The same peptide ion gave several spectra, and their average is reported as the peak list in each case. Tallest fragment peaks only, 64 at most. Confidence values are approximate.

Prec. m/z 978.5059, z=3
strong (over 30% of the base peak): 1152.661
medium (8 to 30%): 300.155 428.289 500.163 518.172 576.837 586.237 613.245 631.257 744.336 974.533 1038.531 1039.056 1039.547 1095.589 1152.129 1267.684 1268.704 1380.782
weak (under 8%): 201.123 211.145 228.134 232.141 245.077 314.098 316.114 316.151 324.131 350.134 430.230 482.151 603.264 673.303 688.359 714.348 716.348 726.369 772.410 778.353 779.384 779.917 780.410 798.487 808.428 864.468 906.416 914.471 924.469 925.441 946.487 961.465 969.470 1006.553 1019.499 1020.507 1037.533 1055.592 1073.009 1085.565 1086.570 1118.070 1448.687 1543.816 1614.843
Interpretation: ADESDLILEGYIAF[Oxidation]LDPPKETTAPALK
Confidence: 0.99
Other candidates: n/a
Modifications: oxidation on F14 | Molecular formula: C133H209N29O45 | Calculated monoisotopic mass: 2932.4957 Da | Cleavages seen: 14 of 26 | From protein: Magnesium-transporting ATPase, P-type 1 (mgtA, P0ABB8) | Position in protein: 530-556 | Taxon: Escherichia coli
Peak assignments: 245.077 internal-DE; 300.155 internal-LEG; 316.114 b3; 316.151 internal-SDL; 350.134 internal-EGY; 428.289 y4; 500.163 b5-H2O; 518.172 b5; 576.837 y11^2; 603.264 a6; 613.245 b6-H2O; 631.257 b6; 716.348 a7; 744.336 b7; 772.410 y14^2; 864.468 y16^2; 974.533 y18^2; 1039.056 y19^2; 1039.547 y19^2 13C; 1055.592 y10; 1086.570 y20-H2O^2; 1095.589 y20^2; 1152.129 y21^2; 1152.661 y11; 1267.684 y12; 1268.704 y12 13C; 1380.782 y13; 1543.816 y14; 1614.843 y15

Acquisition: Organism: Escherichia coli. The fragments were produced by HCD.